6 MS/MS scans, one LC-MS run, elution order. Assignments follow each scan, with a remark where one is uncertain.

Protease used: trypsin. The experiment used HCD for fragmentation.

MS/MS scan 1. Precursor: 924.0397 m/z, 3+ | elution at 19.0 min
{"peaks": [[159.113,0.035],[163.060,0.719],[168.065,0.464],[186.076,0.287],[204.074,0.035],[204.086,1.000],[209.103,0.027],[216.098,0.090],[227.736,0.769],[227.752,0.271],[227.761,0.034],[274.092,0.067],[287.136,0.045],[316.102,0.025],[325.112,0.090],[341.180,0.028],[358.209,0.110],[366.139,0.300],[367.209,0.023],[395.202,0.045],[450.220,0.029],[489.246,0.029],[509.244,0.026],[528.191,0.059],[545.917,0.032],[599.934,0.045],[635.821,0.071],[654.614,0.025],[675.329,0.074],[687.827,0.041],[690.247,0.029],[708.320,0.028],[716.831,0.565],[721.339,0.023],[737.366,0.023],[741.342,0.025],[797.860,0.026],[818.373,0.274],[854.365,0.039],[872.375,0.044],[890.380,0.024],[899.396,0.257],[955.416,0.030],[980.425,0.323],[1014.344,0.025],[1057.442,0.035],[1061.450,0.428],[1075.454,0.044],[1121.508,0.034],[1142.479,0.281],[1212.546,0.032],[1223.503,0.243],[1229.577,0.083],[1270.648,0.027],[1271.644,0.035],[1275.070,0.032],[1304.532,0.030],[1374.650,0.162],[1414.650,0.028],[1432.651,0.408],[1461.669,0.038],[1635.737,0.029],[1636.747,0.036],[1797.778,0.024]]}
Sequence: SVAHN[+1540.5285]MTMPNK (90%)
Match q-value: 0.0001 | Order taken from the database: S1-H4, M6-T7, P9-K11
Peaks accounted for: 358.209 -> y3 +PNK; 489.246 -> y4 +M; 721.339 -> y6 +MT; 395.202 -> b4; 509.244 -> b5 +N; 741.342 -> b7 +MT; 872.375 -> b8 +M; 341.180 -> y3-NH3; 287.136 -> y5-NH3 2+; 955.416 -> y8-NH3; 854.365 -> b8-H2O; 159.113 -> a2; 367.209 -> a4; 168.065 -> oxonium HexNAc-2H2O; 186.076 -> oxonium HexNAc-H2O; 204.086 -> oxonium HexNAc; 366.139 -> oxonium HexHexNAc; 528.191 -> oxonium Hex2HexNAc; 545.917 -> Y2 3+; 599.934 -> Y3 3+; 716.831 -> Y1 2+; 818.373 -> Y2 2+; 899.396 -> Y3 2+; 980.425 -> Y4 2+; 1061.450 -> Y5 2+; 1229.577 -> Y0; 1432.651 -> Y1; 1635.737 -> Y2; 1797.778 -> Y3; 209.103 -> int. AH; 1636.747 -> Y2 M+1

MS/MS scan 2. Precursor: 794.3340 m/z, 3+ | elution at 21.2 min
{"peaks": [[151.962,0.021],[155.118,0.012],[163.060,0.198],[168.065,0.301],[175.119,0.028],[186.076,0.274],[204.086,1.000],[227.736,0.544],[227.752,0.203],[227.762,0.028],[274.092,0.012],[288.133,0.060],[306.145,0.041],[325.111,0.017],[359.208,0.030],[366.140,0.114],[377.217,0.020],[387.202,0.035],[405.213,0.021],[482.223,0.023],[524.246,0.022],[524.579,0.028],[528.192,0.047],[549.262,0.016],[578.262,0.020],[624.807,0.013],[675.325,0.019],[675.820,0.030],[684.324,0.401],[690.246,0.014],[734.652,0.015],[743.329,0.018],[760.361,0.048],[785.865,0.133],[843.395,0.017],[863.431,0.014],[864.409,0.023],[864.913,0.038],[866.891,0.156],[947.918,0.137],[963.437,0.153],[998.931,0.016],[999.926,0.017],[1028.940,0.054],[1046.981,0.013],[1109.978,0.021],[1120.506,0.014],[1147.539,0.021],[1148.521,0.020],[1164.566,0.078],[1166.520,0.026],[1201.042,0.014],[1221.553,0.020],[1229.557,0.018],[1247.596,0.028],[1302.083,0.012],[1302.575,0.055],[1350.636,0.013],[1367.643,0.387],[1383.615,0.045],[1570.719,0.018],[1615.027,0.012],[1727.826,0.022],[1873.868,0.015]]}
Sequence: FGTVPN[+1216.4229]GSTER (90%)
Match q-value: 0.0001 | Order taken from the database: F1-T3, P5-N6, G7-S8, T9-E10
Peaks accounted for: 175.119 -> y1 +R; 549.262 -> y5; 306.145 -> b3 +FGT; 405.213 -> b4 +V; 760.361 -> b8; 288.133 -> b3-H2O; 387.202 -> b4-H2O; 743.329 -> b8-NH3; 843.395 -> b9-H2O; 377.217 -> a4; 168.065 -> oxonium HexNAc-2H2O; 186.076 -> oxonium HexNAc-H2O; 204.086 -> oxonium HexNAc; 366.140 -> oxonium HexHexNAc; 524.246 -> Y2 3+; 528.192 -> oxonium Hex2HexNAc; 578.262 -> Y3 3+; 684.324 -> Y1 2+; 785.865 -> Y2 2+; 866.891 -> Y3 2+; 947.918 -> Y4 2+; 1028.940 -> Y5 2+; 1164.566 -> Y0; 1367.643 -> Y1; 1570.719 -> Y2; 524.579 -> Y2 3+ M+1

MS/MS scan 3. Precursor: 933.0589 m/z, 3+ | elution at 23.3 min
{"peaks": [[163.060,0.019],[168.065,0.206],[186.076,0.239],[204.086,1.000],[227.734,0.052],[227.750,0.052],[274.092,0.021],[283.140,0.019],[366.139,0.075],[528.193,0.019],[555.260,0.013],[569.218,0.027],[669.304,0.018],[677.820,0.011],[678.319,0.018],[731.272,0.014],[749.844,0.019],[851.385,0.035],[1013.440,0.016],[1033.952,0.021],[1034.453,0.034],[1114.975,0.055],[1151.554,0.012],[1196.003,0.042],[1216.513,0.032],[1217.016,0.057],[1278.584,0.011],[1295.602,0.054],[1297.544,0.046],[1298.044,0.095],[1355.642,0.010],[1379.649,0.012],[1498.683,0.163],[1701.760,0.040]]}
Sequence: GSPGQTVN[+1501.5553]FTC[+57.0215]K (90%)
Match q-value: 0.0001 | Order taken from the database: G1-S2, P3-V7, F9-K12
Peaks accounted for: 555.260 -> y4; 669.304 -> y5 +N; 1151.554 -> y10; 168.065 -> oxonium HexNAc-2H2O; 186.076 -> oxonium HexNAc-H2O; 204.086 -> oxonium HexNAc; 366.139 -> oxonium HexHexNAc; 528.193 -> oxonium Hex2HexNAc; 749.844 -> Y1 2+; 851.385 -> Y2 2+; 1013.440 -> Y4 2+; 1295.602 -> Y0; 1498.683 -> Y1; 1701.760 -> Y2; 283.140 -> int. PGQ

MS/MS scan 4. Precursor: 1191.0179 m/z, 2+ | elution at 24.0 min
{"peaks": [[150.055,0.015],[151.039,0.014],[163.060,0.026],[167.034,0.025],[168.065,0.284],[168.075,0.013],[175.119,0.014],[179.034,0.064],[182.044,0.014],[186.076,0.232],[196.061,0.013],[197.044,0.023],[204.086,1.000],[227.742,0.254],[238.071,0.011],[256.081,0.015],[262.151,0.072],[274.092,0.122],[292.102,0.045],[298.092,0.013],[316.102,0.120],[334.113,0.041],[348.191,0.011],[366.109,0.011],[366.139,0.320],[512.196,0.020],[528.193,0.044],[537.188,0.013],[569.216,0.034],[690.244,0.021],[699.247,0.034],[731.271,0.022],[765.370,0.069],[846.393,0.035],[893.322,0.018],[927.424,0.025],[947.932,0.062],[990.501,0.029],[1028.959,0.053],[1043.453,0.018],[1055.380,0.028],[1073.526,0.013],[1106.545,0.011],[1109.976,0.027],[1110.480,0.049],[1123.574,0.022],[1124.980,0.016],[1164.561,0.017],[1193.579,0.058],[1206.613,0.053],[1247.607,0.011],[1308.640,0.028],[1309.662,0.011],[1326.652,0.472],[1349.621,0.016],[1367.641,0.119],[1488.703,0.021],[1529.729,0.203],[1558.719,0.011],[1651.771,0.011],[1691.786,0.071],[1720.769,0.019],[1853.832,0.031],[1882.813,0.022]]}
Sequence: LAYATINDSR plus an N-glycan near 1257 Da; its composition is open (90%)
Peaks accounted for: 175.119 -> y1 +R; 262.151 -> y2 +S; 348.191 -> b3 +LAY; 168.065 -> oxonium HexNAc-2H2O; 186.076 -> oxonium HexNAc-H2O; 204.086 -> oxonium HexNAc; 366.139 -> oxonium HexHexNAc; 528.193 -> oxonium Hex2HexNAc; 765.370 -> Y2 2+; 846.393 -> Y3 2+; 927.424 -> Y4 2+; 1123.574 -> Y0; 1326.652 -> Y1; 1529.729 -> Y2; 1691.786 -> Y3; 1853.832 -> Y4

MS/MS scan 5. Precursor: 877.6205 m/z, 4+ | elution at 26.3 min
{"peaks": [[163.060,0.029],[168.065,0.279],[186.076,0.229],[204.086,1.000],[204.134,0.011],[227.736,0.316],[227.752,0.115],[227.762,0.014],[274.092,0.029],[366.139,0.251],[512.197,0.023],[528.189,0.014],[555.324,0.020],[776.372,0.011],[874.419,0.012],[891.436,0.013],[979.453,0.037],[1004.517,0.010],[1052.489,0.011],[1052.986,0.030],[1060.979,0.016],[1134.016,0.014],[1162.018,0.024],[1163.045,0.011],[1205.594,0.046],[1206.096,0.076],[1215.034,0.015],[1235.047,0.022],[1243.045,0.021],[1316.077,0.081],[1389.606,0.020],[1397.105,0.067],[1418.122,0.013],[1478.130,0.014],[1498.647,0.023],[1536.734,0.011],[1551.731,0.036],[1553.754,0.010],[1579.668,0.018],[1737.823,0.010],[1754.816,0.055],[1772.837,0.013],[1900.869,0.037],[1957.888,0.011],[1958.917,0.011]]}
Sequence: none found

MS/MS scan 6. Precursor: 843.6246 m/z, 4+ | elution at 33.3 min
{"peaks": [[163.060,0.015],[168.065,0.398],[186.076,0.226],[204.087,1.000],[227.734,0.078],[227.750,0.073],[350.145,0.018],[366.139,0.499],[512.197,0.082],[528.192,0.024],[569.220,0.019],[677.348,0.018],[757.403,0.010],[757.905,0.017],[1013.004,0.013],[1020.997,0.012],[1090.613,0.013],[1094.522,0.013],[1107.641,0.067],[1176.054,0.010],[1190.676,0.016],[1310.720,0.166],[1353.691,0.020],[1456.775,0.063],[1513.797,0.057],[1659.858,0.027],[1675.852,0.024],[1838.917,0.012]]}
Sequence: no peptide assigned